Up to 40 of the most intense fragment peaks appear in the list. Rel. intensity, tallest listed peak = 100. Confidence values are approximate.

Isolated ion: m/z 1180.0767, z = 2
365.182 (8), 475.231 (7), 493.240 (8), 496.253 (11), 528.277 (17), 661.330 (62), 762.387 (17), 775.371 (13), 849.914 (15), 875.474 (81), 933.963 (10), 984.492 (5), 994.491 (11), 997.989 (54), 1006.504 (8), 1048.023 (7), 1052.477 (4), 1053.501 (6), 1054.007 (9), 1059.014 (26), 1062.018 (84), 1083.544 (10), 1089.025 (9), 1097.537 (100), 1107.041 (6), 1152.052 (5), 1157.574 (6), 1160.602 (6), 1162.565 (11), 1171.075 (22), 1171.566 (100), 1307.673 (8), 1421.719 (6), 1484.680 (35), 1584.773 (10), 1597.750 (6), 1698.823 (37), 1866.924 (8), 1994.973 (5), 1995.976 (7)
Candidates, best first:
1. LEERPHLPSTFNYNPAQQAF | almost certain, 99%
Modified residues: none; Elemental formula: C107H155N29O32; Theoretical neutral mass: 2358.1393 Da; Mass error: -0.2 ppm; Share of listed intensity explained: 93%; Cleavages seen: 14 of 19; Residues the ladder does not order: L1-E2, P5-H6, P8-T10, P15-A16
Fragment matches: 365.182: y3 | 493.240: y4 | 661.330: y6 | 775.371: y7 | 1052.477: y9 | 1484.680: y13 | 1597.750: y14 | 994.491: y17(2+) | 1059.014: y18(2+) | 528.277: b4 | 762.387: b6 | 875.474: b7 | 1160.602: b10 | 1307.673: b11 | 1421.719: b12 | 1584.773: b13 | 1698.823: b14 | 849.914: b14(2+) | 1866.924: b16 | 933.963: b16(2+) | 1994.973: b17 | 997.989: b17(2+) | 1062.018: b18(2+) | 1097.537: b19(2+) | 475.231: y4-18 | 1053.501: b18-17(2+) | 1089.025: b19-17(2+) | 1171.075: p-18(2+) | 1171.566: p-17(2+) | 496.253: internal PAQQA | 1054.007: b18-17(2+)+i | 1995.976: b17+i

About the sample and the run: Sample conditions: run type: standard. How were the ions fragmented? By HCD. These are synthetic peptides, not a digest.